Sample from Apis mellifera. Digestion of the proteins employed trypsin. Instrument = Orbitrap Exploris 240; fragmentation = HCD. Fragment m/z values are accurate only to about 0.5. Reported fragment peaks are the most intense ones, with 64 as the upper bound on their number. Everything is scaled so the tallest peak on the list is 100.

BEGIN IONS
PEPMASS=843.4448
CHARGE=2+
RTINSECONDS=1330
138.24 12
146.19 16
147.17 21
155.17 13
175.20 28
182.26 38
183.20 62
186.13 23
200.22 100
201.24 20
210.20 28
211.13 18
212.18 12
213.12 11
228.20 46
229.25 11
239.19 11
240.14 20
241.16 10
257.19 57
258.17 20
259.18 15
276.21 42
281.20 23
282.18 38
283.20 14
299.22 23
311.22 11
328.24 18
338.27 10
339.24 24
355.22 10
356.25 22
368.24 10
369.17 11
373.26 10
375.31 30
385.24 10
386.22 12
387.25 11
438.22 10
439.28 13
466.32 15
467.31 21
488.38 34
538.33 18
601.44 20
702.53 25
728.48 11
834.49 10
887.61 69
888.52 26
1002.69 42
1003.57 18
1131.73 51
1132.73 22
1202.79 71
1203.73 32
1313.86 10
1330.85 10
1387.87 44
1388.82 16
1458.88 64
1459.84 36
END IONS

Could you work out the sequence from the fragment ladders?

The precursor appears at m/z 843.4448 with charge 2+; its neutral mass is 1684.875 Da.

y series | from C-terminus | start H2O + H+ (19.018):
y1 175.20: +156.18 = R
y2 276.21: +101.01 = T
y3 375.31: +99.10 = V
y4 488.38: +113.07 = L/I
y5 601.44: +113.06 = L/I
y6 702.53: +101.09 = T
y8 887.61: +185.08 = a gap that may be A + N, or G + K/Q (this step gives no order)
y9 1002.69: +115.08 = D
y10 1131.73: +129.04 = E
y11 1202.79: +71.06 = A
y12 1330.85: +128.06 = K/Q
y13 1387.87: +57.02 = G
y14 1458.88: +71.01 = A
Difference between MH+ and the last y ion: 227.00 = a gap that may be A + R, or K/Q + V, or L/I + N (this step gives no order)

With a proton (1.007) as the starting point, the b ladder from the N-terminus reads:
b2 228.20: +227.19 = a gap that may be A + R, or K/Q + V, or L/I + N (this step gives no order)
b3 299.22: +71.02 = A
b4 356.25: +57.03 = G

These steps get as far as [227.19]AG(K/Q)AED[185.08]TLLVTR, leaving the gaps open. Each L may be isoleucine.

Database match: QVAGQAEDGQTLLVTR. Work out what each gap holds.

The gap of 227.19 is QV, calculated 227.127.
The gap of 185.08 is GQ, calculated 185.080.
The whole peptide comes to 1684.874 Da, against 1684.875 measured.

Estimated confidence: firm
Assignments:
175.20 → y1
276.21 → y2
375.31 → y3
488.38 → y4
601.44 → y5
702.53 → y6
887.61 → y8
1002.69 → y9
1131.73 → y10
1202.79 → y11
1330.85 → y12
1387.87 → y13
1458.88 → y14
228.20 → b2
299.22 → b3
356.25 → b4
210.20 → b2-H2O
281.20 → b3-H2O
282.18 → b3-NH3
338.27 → b4-H2O
339.24 → b4-NH3
466.32 → b5-H2O
467.31 → b5-NH3
538.33 → b6-NH3
200.22 → a2
328.24 → a4
834.49 → precursor-H2O^2+
888.52 → y8 13C
1003.57 → y9 13C
1132.73 → y10 13C
1203.73 → y11 13C
1388.82 → y13 13C
1459.84 → y14 13C